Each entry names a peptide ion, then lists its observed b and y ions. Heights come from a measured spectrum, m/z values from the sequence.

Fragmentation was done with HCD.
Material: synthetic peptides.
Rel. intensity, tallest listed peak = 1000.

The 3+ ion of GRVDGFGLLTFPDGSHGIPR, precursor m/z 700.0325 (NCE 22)
272.172:175 [y2+]
290.172:57 [y5++]
362.198:218 [y7++]
401.714:64 [b8++]
428.225:62 [b4+]
442.277:84 [y4+]
458.256:88 [b9++]
468.238:789 [y9++]
508.780:270 [b10++]
541.773:368 [y10++]
579.336:44 [y5+]
582.314:66 [b11++]
592.296:155 [y11++]
648.838:69 [y12++]
688.354:124 [b13++]
689.337:128 [b7+]
723.390:87 [y7+]
802.421:261 [b8+]
828.910:84 [b16++]
835.936:49 [y16++]
838.417:100 [y8+]
913.963:163 [b18++]
915.505:188 [b9+]
935.469:1000 [y9+]
942.984:56 [y18++]
1016.552:221 [b10+]
1082.538:112 [y10+]
1163.621:245 [b11+]
1183.585:127 [y11+]

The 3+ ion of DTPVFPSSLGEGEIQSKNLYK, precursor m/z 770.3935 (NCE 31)
147.113:112 [y1+]
217.082:88 [b2+]
310.176:116 [y2+]
314.135:101 [b3+]
413.203:125 [b4+]
537.303:61 [y4+]
683.354:129 [y12++]
739.896:76 [y13++]
783.412:140 [y14++]
826.928:129 [y15++]
875.455:1000 [y16++]
880.489:131 [y7+]
948.989:529 [y17++]
993.573:104 [y8+]
998.523:107 [y18++]
1047.049:45 [y19++]
1130.536:75 [b11+]
1179.637:209 [y10+]
1308.679:80 [y11+]
1365.701:192 [y12+]
1429.685:45 [b14+]

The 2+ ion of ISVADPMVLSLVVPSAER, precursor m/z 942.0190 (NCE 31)
175.119:65 [y1+]
201.123:116 [b2+]
300.192:44 [b3+]
371.229:36 [b4+]
486.256:73 [b5+]
559.283:525 [y5+]
658.352:269 [y6+]
699.395:59 [y13++]
714.349:55 [b7+]
757.420:286 [y7+]
813.417:80 [b8+]
870.504:336 [y8+]
926.502:50 [b9+]
957.536:686 [y9+]
1013.534:20 [b10+]
1070.620:597 [y10+]
1126.618:19 [b11+]
1169.689:198 [y11+]
1300.729:76 [y12+]
1397.782:1000 [y13+]
1512.809:177 [y14+]
1583.846:85 [y15+]

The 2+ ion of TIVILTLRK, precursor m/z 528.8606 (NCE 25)
147.113:57 [y1+]
215.139:792 [b2+]
303.214:29 [y2+]
314.207:487 [b3+]
315.719:14 [y5++]
372.261:73 [y6++]
416.298:66 [y3+]
421.795:1000 [y7++]
427.292:189 [b4+]
455.808:43 [b8++]
478.337:59 [y8++]
517.346:329 [y4+]
540.376:42 [b5+]
630.430:442 [y5+]
641.423:10 [b6+]
743.514:460 [y6+]
842.582:596 [y7+]
910.608:38 [b8+]
955.666:3 [y8+]